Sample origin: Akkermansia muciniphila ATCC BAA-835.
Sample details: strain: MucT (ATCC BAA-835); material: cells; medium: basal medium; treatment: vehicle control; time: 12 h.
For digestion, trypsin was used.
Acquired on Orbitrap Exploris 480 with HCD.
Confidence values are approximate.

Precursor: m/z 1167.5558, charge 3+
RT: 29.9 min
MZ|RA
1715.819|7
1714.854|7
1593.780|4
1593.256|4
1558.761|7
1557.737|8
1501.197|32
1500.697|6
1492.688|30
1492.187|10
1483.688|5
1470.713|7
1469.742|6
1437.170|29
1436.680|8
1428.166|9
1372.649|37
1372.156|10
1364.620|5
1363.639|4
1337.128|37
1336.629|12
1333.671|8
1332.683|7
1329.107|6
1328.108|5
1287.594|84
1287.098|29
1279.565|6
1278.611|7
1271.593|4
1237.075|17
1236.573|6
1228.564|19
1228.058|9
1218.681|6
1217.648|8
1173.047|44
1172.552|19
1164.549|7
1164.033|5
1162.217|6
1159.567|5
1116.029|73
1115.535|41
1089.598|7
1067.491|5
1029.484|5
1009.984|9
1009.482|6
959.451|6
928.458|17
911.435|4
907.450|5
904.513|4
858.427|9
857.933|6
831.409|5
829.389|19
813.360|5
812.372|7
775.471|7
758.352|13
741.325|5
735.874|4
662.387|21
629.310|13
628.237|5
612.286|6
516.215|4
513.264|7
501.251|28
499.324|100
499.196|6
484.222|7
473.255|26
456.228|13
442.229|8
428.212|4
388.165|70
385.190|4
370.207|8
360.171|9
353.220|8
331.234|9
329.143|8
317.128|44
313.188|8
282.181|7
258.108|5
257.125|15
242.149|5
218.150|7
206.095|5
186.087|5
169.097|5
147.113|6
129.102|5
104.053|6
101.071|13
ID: MGQAIQEAVTQNPDTCVGSTHDQGQELYPALAK (prob. 0.99)
Mods: none | Calculated mass: 3499.6348 Da | Precursor error: +3.1 ppm | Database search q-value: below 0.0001 | Precursor neutral mass: 3499.646 Da
Ion assignments: Imm-Q = 101.071, Imm-M = 104.053, y1-H2O = 129.102, y1 = 147.113, int(PA) = 169.097, int(GQ) = 186.087, y2 = 218.150, int(IQ) = 242.149, int(GQA) = 257.125, int(QE) = 258.108, int(PAL) = 282.181, int(QAI) = 313.188, b3 = 317.128, int(QEA) = 329.143, y3 = 331.234, int(PALA) = 353.220, a4 = 360.171, int(GQAI) = 370.207, b4 = 388.165, int(QEAV) = 428.212, int(AIQE) = 442.229, a5 = 473.255, b5-NH3 = 484.222, y5 = 499.324, b5 = 501.251, int(PDTCV) = 516.215, b6-NH3 = 612.286, b6 = 629.310, y6 = 662.387, b7-NH3 = 741.325, b7 = 758.352, y7 = 775.471, b8-NH3 = 812.372, b8 = 829.389, y16^2 = 857.933, y8 = 904.513, y17^2 = 907.450, b9-NH3 = 911.435, b9 = 928.458, y19^2 = 1009.482, y19^2 13C = 1009.984, y10 = 1089.598, y21^2 = 1115.535, y21^2 13C = 1116.029, y22-NH3^2 = 1164.033, y22^2 = 1172.552, y22^2 13C = 1173.047, y11 = 1217.648, y23-NH3^2 = 1228.058, y23-NH3^2 13C = 1228.564, y23^2 = 1236.573, y23^2 13C = 1237.075, b12 = 1271.593, y24^2 = 1287.098, y24^2 13C = 1287.594, y25-NH3^2 = 1328.108, y12 = 1332.683, y25^2 = 1336.629, y26-NH3^2 = 1363.639, y26^2 = 1372.156, y27-NH3^2 = 1428.166, y27^2 = 1436.680, y13 = 1469.742, b14 = 1483.688, y28-NH3^2 = 1492.187, y28-NH3^2 13C = 1492.688, y28^2 = 1500.697, y16 = 1714.854